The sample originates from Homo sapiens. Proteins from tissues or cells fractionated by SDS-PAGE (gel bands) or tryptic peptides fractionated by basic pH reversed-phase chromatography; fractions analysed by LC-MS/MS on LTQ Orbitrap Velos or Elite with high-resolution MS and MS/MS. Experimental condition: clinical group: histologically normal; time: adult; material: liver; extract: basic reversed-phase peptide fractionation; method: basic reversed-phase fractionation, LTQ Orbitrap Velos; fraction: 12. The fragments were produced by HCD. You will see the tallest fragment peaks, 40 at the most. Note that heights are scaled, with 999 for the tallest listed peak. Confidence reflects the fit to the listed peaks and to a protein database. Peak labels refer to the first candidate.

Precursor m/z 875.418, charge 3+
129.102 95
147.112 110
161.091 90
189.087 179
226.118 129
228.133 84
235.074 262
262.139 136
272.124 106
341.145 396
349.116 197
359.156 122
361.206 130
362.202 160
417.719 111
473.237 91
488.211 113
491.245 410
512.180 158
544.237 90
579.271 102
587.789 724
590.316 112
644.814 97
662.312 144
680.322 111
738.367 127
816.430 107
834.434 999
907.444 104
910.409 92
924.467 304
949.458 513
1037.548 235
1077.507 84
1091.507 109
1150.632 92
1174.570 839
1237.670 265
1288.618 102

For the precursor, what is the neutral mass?
2623.232 Da, obtained as 3 × (m/z − 1.00728).

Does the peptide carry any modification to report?
No modification to report.

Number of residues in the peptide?
Its length is 24 residues.

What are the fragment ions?
y1-H2O 129.10, y1 147.11, a2 161.09, b2 189.09, int(PQ) 226.12, int(NI) 228.13, a3 262.14, b3-H2O 272.12, int(PQD) 341.15, b4-H2O 359.16, y3 362.20, y7(2+) 417.72, y4-H2O 473.24, int(QDPF) 488.21, y4 491.25, y10-NH3(2+) 579.27, y10(2+) 587.79, y5 590.32, y11(2+) 644.81, b7-H2O 662.31, b7 680.32, y7-H2O 816.43, y7 834.43, b9 907.44, y8 949.46, y9 1077.51, b11-H2O 1091.51, y10 1174.57, y11 1288.62

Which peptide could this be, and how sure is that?
TSTSFGVNIDSLNNPQDPFVENTK, probability 0.99

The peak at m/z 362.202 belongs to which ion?
The identity of the m/z 362.202 peak is y3: the last 3 residues (NTK), charge 1+.

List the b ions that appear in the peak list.
b2, b7 and b9.